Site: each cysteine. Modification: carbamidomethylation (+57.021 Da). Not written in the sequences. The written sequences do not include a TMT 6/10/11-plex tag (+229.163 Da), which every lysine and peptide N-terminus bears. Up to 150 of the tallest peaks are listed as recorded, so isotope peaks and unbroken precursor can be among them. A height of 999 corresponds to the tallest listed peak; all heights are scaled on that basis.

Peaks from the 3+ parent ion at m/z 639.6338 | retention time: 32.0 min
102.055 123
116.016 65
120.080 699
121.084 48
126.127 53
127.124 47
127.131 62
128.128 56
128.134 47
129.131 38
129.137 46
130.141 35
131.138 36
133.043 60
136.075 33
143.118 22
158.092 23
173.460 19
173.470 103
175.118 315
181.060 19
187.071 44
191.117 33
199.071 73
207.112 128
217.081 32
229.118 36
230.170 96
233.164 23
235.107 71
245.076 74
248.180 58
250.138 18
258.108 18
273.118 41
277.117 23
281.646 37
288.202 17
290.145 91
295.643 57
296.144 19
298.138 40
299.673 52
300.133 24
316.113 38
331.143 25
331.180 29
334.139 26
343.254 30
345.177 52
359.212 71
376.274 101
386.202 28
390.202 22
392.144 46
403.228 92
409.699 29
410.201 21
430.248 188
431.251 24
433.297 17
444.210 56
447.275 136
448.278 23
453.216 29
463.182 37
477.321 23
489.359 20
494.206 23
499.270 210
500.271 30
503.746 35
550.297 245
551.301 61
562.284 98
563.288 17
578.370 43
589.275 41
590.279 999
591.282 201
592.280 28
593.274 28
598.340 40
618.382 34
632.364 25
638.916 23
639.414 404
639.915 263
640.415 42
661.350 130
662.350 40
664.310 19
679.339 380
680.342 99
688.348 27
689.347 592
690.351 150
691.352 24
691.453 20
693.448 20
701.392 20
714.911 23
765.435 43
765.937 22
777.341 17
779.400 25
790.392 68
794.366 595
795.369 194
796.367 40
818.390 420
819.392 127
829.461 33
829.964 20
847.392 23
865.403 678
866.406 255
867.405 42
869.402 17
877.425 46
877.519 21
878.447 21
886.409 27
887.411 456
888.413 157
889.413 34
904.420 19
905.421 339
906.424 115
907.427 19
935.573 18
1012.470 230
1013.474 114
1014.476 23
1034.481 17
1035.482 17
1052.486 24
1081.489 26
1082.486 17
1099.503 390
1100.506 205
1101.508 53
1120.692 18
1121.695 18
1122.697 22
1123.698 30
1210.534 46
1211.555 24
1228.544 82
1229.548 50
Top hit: EACVESFADEFIDR (prob. 0.99)
Modifications: only the fixed ones | Theoretical neutral mass: 1915.8825 Da | Bond coverage: 13 of 13 | Protein's organism: Chaetomium thermophilum
Fragment ions:
y(1): 175.12
y(2): 290.15
y(3): 403.23
y(4): 550.30
y(5): 679.34
y(6): 794.37
y(7): 865.40
y(8): 1012.47
y(9): 1099.50
y(10): 1228.54
y(11)^2: 664.31
b(1): 359.21
b(2): 430.25
b(3): 590.28
b(4): 689.35
b(5): 818.39
b(6): 905.42
b(7): 1052.49
y(1)-NH3: 158.09
y(2)-NH3: 273.12
y(3)-NH3: 386.20
y(6)-NH3: 777.34
y(7)-H2O: 847.39
y(9)-H2O: 1081.49
y(10)-H2O: 1210.53
b(6)-H2O: 887.41
b(7)-H2O: 1034.48
a(3): 562.28
a(4): 661.35
a(5): 790.39
a(6): 877.43
internal AD: 187.07
internal ES-H2O: 199.07
internal SF-CO: 207.11
internal ES: 217.08
internal VE: 229.12
internal SF: 235.11
internal DE: 245.08
internal EF: 277.12
internal ADE: 316.11
internal ACV: 331.14
internal FAD: 334.14
internal EFI: 390.20
internal DEF: 392.14
internal FADE: 463.18
imm E: 102.06
imm F: 120.08
imm C(cam): 133.04
tag ion: 230.17
reporter: 126.13
reporter: 127.12
reporter: 127.13
reporter: 128.13
reporter: 128.13
reporter: 129.13
reporter: 129.14
reporter: 130.14
reporter: 131.14
imm F isotope: 121.08
b(2) isotope: 431.25
y(4) isotope: 551.30
a(3) isotope: 563.29
b(3) isotope: 591.28
b(3) 2nd isotope: 592.28
a(4) isotope: 662.35
y(5) isotope: 680.34
b(4) isotope: 690.35
b(4) 2nd isotope: 691.35
y(6) isotope: 795.37
y(6) 2nd isotope: 796.37
b(5) isotope: 819.39
y(7) isotope: 866.41
y(7) 2nd isotope: 867.41
b(6)-H2O isotope: 888.41
b(6)-H2O 2nd isotope: 889.41
b(6) isotope: 906.42
b(6) 2nd isotope: 907.43
y(8) isotope: 1013.47
y(8) 2nd isotope: 1014.48
b(7)-H2O isotope: 1035.48
y(9)-H2O isotope: 1082.49
y(9) isotope: 1100.51
y(9) 2nd isotope: 1101.51
y(10) isotope: 1229.55

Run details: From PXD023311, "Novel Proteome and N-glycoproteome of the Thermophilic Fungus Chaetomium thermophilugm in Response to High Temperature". Sample from Thermochaetoides thermophila. Recorded for this sample: strain: CGMCC 3.17990; material: mycelium; medium: CCM medium; time: 3 days growth; temperature: 30, 50 and 55 °C mixed in one TMT set; fraction: 1. Enzyme: trypsin. Instrument: Q Exactive Plus (fragmentation by HCD).